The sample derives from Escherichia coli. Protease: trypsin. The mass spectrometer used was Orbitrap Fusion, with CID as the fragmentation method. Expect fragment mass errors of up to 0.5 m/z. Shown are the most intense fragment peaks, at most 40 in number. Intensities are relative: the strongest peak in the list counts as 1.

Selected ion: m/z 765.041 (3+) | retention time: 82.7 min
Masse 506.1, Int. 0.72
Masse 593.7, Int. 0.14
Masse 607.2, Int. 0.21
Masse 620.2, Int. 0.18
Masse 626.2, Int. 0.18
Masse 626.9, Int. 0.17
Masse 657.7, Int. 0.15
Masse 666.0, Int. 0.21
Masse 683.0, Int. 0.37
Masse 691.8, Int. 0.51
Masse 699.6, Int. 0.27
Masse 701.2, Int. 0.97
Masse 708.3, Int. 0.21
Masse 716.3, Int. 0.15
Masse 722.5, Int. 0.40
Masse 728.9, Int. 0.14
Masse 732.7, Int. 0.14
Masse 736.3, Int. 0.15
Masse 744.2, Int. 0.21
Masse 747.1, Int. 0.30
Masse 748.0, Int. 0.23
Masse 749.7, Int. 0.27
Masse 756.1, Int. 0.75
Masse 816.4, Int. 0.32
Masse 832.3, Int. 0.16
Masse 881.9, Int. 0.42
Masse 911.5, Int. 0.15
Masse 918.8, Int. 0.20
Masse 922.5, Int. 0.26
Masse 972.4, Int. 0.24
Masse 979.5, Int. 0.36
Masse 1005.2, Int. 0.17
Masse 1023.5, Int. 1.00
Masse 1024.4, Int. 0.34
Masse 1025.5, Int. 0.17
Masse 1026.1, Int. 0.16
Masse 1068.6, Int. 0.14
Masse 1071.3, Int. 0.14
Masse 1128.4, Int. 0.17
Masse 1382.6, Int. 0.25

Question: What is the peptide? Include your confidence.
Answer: (+229.16)-FENPVYWGVDLSSEHER
Certainty: 99%

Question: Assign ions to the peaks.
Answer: 506.1 is b_2, 620.2 is b_3, 657.7 is y_11^2+, 744.2 is y_6, 816.4 is b_5, 972.4 is y_8, 979.5 is b_6, 1128.4 is y_10

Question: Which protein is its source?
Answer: Asparagine--tRNA ligase (asnS, P58694), residues 327 to 343.

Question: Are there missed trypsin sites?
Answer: Missed sites: 0.

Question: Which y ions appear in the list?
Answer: y6, y8, y10 and y11.